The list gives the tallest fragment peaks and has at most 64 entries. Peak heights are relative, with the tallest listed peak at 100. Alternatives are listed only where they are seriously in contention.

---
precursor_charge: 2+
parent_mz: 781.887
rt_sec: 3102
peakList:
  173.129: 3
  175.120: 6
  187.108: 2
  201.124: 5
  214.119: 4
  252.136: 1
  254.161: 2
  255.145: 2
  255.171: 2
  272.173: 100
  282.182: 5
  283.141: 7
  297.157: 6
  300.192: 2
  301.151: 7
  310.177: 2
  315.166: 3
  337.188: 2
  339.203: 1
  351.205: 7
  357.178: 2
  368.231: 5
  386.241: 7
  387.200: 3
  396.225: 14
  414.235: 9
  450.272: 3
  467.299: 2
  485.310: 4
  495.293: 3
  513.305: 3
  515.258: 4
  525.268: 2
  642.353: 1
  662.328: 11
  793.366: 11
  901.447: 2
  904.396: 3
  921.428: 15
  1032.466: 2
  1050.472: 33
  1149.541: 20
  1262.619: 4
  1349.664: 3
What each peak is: 173.129 (SL-CO internal) | 175.120 (y1+) | 187.108 (VS internal) | 201.124 (SL internal) | 214.119 (b3+) | 254.161 (y2-H2O+) | 255.145 (y2-NH3+) | 272.173 (y2+) | 282.182 (VSL-H2O internal) | 283.141 (b4-H2O+) | 300.192 (VSL internal) | 301.151 (b4+) | 357.178 (VEQ internal) | 386.241 (a5+) | 387.200 (y3+) | 396.225 (b5-H2O+) | 414.235 (b5+) | 485.310 (a6+) | 495.293 (b6-H2O+) | 513.305 (b6+) | 515.258 (y4+) | 642.353 (b7+) | 662.328 (y5+) | 793.366 (y6+) | 901.447 (b9+) | 904.396 (y7-NH3+) | 921.428 (y7+) | 1032.466 (y8-H2O+) | 1050.472 (y8+) | 1149.541 (y9+) | 1262.619 (y10+) | 1349.664 (y11+)
Candidate peptides: {"GGVSLVEQMFQDPR": "99%"}
PTMs: none
Chemical formula: C67H107N19O22S
Matched intensity: 89%
Bond coverage: 11 of 13
Species: Homo sapiens
Measured neutral mass: 1561.759 Da
Stretches of unproven order: G1-V3

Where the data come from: The origin of the sample is Homo sapiens. Fragmented by HCD.